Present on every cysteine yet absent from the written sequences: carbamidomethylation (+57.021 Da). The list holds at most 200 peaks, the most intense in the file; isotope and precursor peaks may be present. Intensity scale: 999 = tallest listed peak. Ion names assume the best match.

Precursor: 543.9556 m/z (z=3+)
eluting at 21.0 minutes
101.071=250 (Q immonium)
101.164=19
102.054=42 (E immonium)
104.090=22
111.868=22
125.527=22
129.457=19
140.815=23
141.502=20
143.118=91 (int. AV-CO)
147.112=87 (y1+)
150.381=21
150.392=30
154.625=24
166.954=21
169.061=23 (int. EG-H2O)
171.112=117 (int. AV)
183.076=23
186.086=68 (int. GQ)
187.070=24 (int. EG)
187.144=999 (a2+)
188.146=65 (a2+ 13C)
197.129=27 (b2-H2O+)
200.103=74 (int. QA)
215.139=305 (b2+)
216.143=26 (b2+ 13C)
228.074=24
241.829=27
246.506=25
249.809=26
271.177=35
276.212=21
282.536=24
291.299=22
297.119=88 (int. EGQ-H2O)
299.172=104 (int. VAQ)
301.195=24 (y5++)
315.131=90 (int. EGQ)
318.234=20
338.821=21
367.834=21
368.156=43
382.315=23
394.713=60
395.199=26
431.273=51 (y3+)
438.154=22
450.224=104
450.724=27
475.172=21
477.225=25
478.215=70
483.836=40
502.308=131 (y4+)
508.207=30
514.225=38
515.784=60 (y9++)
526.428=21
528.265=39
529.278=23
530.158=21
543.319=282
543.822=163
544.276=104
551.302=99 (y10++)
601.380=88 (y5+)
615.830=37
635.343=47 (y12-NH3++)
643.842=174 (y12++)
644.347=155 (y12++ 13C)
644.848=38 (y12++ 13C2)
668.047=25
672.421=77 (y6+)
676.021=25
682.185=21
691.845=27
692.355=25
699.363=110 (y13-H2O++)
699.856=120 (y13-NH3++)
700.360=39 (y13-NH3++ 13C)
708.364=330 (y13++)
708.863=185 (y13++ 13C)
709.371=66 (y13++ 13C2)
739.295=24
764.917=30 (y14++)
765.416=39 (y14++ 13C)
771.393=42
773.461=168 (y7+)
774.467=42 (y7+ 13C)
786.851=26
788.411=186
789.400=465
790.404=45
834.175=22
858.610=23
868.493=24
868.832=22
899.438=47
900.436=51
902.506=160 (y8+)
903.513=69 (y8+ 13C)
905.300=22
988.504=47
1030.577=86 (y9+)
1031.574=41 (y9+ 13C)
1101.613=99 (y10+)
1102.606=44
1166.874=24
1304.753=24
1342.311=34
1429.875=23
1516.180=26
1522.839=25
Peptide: TLEGQAQETAVAQRK, 0.99
Modified residues: none
Chemical formula: C67H116N22O25
Error: -2.0 ppm
Bond coverage: 12 of 14
Species: Homo sapiens
Observed mass: 1628.845 Da
Stretches of unproven order: G4-Q5, Q13-R14

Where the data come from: The sample was taken from Homo sapiens. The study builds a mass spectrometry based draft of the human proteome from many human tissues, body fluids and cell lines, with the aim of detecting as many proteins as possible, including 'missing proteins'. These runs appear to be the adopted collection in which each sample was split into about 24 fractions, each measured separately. Proteins were proteolysed with trypsin. Peptide fragmentation: HCD.